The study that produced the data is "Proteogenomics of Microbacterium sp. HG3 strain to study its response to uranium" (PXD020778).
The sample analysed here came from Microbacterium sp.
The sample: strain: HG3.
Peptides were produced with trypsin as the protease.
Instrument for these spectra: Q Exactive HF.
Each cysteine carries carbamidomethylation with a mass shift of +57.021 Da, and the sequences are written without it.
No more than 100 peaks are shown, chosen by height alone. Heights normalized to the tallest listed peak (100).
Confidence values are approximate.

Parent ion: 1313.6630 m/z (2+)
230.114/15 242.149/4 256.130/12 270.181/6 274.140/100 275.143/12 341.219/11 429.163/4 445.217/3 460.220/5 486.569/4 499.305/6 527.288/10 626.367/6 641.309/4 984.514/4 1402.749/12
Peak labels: 274.140 = y3 +PAS, 460.220 = y4 +W, 270.181 = b3 +GIV, 341.219 = b4 +A, 626.367 = b6 +WV, 256.130 = y3-H2O, 230.114 = int TQ, 242.149 = int QI, 429.163 = int PTDD, 275.143 = y3 13C
Candidate: GIVAWVNGTPTDDVLTQIQTGWPAS, 90%
Modified residues: none | Calculated mass: 2625.3075 Da | Intensity explained: 81% | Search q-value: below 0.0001